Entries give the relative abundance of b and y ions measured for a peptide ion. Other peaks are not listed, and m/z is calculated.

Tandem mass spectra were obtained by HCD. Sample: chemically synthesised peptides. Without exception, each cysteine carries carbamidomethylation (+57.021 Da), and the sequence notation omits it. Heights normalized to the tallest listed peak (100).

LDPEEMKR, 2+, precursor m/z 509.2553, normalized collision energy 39
175.119 44 y_1
229.118 13 b_2
282.152 1 y_4^2+
303.214 6 y_2
346.673 3 y_5^2+
395.200 96 y_6^2+
434.254 27 y_3
452.713 4 y_7^2+
563.297 80 y_4
692.340 100 y_5
789.392 88 y_6
904.419 5 y_7

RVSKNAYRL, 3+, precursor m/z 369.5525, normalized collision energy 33
132.102 3 y_1
236.156 2 b_4^2+
256.177 25 b_2
261.655 3 y_4^2+
288.203 21 y_2
293.177 11 b_5^2+
328.696 2 b_6^2+
343.209 46 b_3
410.227 13 b_7^2+
451.266 50 y_3
471.304 54 b_4
522.303 100 y_4
585.347 3 b_5
636.346 50 y_5
764.441 1 y_6
851.473 2 y_7

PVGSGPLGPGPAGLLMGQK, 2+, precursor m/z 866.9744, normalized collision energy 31
147.113 16 y_1
197.128 18 b_2
254.150 17 b_3
275.171 3 y_2
332.193 30 y_3
341.182 14 b_4
398.203 16 b_5
463.233 26 y_4
495.256 2 b_6
534.797 6 y_11^2+
563.308 11 y_12^2+
576.317 21 y_5
608.340 14 b_7
665.362 17 b_8
668.376 14 y_14^2+
696.887 14 y_15^2+
746.423 19 y_7
768.914 11 y_17^2+
818.448 5 y_18^2+
819.436 2 b_10
914.513 26 y_9
971.534 16 y_10
1044.547 7 b_13
1068.587 100 y_11
1125.609 79 y_12
1157.631 11 b_14
1238.693 9 y_13
1270.715 7 b_15
1335.745 19 y_14
1392.767 17 y_15
1401.756 2 b_16
1479.799 3 y_16
1536.820 12 y_17

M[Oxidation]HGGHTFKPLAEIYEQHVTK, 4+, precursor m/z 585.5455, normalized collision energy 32
147.113 22 y_1
242.648 4 y_4^2+
248.160 32 y_2
268.605 9 b_5^2+
285.102 29 b_2
319.129 9 b_6^2+
342.123 4 b_3
347.229 16 y_3
371.198 4 y_6^2+
392.663 5 b_7^2+
399.145 4 b_4
441.549 13 b_12^3+
452.730 42 y_7^2+
456.711 8 b_8^2+
476.589 13 y_12^3+
479.243 5 b_13^3+
484.288 30 y_4
505.237 4 b_9^2+
509.272 10 y_8^2+
536.203 17 b_5
561.779 6 b_10^2+
573.793 3 y_9^2+
597.298 10 b_11^2+
601.993 3 y_15^3+
609.312 7 y_10^2+
612.346 31 y_5
637.251 9 b_6
661.819 93 b_12^2+
664.984 9 b_17^3+
665.854 3 y_11^2+
685.693 12 y_18^3+
714.380 44 y_12^2+
718.361 37 b_13^2+
731.380 5 y_19^3+
741.389 75 y_6
778.428 10 y_13^2+
784.320 21 b_7
799.893 7 b_14^2+
851.962 3 y_14^2+
864.414 7 b_15^2+
902.486 2 y_15^2+
904.452 100 y_7
912.414 13 b_8
928.443 7 b_16^2+
1017.536 20 y_8
1146.579 8 y_9
1217.616 11 y_10
1330.700 3 y_11
1427.753 5 y_12

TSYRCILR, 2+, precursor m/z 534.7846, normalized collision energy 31
175.119 100 y_1
189.087 19 b_2
288.203 10 y_2
334.645 4 b_5^2+
391.187 8 b_6^2+
401.287 6 y_3
440.745 12 y_6^2+
447.729 6 b_7^2+
484.261 11 y_7^2+
508.251 11 b_4
561.318 30 y_4
668.282 7 b_5
781.366 29 b_6
894.450 53 b_7

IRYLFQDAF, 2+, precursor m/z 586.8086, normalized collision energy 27
166.086 71 y_1
237.123 21 y_2
270.192 12 b_2
347.208 3 b_5^2+
352.150 4 y_3
411.237 12 b_6^2+
433.256 4 b_3
468.751 50 b_7^2+
480.209 5 y_4
504.269 7 b_8^2+
546.340 43 b_4
627.277 4 y_5
693.408 52 b_5
821.467 38 b_6
903.425 1 y_7
936.494 100 b_7
1007.531 74 b_8
1059.526 2 y_8

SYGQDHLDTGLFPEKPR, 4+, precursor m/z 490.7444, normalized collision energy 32
175.119 3 y_1
251.103 8 b_2
265.158 1 y_4^2+
272.172 7 y_2
308.124 1 b_3
313.685 61 y_5^2+
387.219 16 y_6^2+
400.267 14 y_3
443.761 1 y_7^2+
470.589 1 y_12^3+
472.272 2 y_8^2+
508.932 1 y_13^3+
522.795 2 y_9^2+
529.309 14 y_4
537.728 1 b_10^2+
551.618 1 y_14^3+
570.625 19 y_15^3+
580.309 2 y_10^2+
624.979 2 y_16^3+
626.362 100 y_5
636.851 2 y_11^2+
705.380 2 y_12^2+
762.894 3 y_13^2+
773.430 12 y_6
855.434 1 y_15^2+
886.515 1 y_7
943.536 1 y_8
1074.449 3 b_10
1187.533 1 b_11

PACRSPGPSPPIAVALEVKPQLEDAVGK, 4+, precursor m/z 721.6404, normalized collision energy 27
147.113 11 y_1
169.097 15 b_2
204.134 11 y_2
374.240 7 y_4
412.198 6 b_8^2+
455.714 32 b_9^2+
478.756 6 y_9^2+
504.240 17 b_10^2+
542.803 4 y_10^2+
552.766 8 b_11^2+
592.338 6 y_11^2+
609.308 17 b_12^2+
618.309 3 y_6
644.827 21 b_13^2+
658.714 100 y_19^3+
694.361 11 b_14^2+
726.335 11 b_7
729.880 18 b_15^2+
748.920 11 y_14^2+
799.098 11 b_23^3+
833.972 16 y_16^2+
837.441 15 b_24^3+
850.943 12 b_17^2+
861.120 6 b_25^3+
900.477 11 b_18^2+
910.420 42 b_9
929.500 9 y_27^3+
939.041 37 y_18^2+
956.505 37 y_9
987.567 28 y_19^2+

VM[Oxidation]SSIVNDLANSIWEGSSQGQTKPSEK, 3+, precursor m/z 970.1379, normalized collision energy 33
147.113 16 y_1
247.111 59 b_2
334.143 19 b_3
363.187 9 y_3
421.175 8 b_4
460.240 100 y_4
534.259 8 b_5
588.335 20 y_5
689.383 16 y_6
817.441 5 y_7
862.398 15 b_8
874.463 20 y_8
967.466 6 y_18^2+
1081.522 5 y_20^2+
1176.585 14 y_11
1233.607 44 y_12
1244.619 8 y_23^2+
1362.650 26 y_13
1548.729 35 y_14

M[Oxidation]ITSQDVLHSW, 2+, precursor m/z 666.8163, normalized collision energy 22
205.097 5 y_1
261.127 50 b_2
292.129 10 y_2
362.174 22 b_3
429.188 16 y_3
442.717 1 y_7^2+
449.206 3 b_4
486.233 1 y_8^2+
521.255 6 b_9^2+
536.757 3 y_9^2+
542.272 15 y_4
564.771 12 b_10^2+
577.265 4 b_5
593.299 1 y_10^2+
641.341 9 y_5
692.292 4 b_6
756.367 15 y_6
791.360 5 b_7
884.426 11 y_7
904.444 5 b_8
971.458 38 y_8
1041.503 7 b_9
1072.506 100 y_9
1128.535 3 b_10
1185.590 5 y_10

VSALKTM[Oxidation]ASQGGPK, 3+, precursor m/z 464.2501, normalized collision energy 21
187.108 12 b_2
258.145 1 b_3
301.187 1 y_3
358.208 1 y_4
371.229 1 b_4
374.207 1 b_7^2+
446.713 1 y_9^2+
453.242 1 b_9^2+
486.267 1 y_5
510.761 5 y_10^2+
567.303 11 y_11^2+
573.299 1 y_6
602.821 71 y_12^2+
644.336 1 y_7
646.337 100 y_13^2+
791.372 1 y_8
892.419 2 y_9

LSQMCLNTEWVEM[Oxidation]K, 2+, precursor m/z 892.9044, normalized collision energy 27
147.113 11 y_1
201.123 8 b_2
294.148 47 y_2
329.182 57 b_3
423.191 62 y_3
460.222 21 b_4
522.259 52 y_4
620.253 18 b_5
663.297 3 y_10^2+
708.339 56 y_5
728.817 8 y_11^2+
733.337 10 b_6
792.846 12 y_12^2+
836.362 12 y_13^2+
837.381 27 y_6
847.380 8 b_7
938.429 43 y_7
1052.472 86 y_8
1077.470 8 b_9
1165.556 65 y_9
1263.550 4 b_10
1325.586 100 y_10
1362.618 3 b_11
1456.627 59 y_11
1671.718 3 y_13

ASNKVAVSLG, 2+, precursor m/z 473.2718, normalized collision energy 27
159.076 15 b_2
189.123 75 y_2
273.119 2 b_3
276.155 28 y_3
286.164 1 b_6^2+
335.698 5 b_7^2+
375.224 5 y_4
379.214 19 b_8^2+
401.214 9 b_4
435.756 3 b_9^2+
437.753 1 y_9^2+
446.261 2 y_5
500.283 18 b_5
545.329 1 y_6
571.320 30 b_6
670.388 46 b_7
673.424 3 y_7
757.420 100 b_8
787.467 10 y_8
870.504 1 b_9
874.499 3 y_9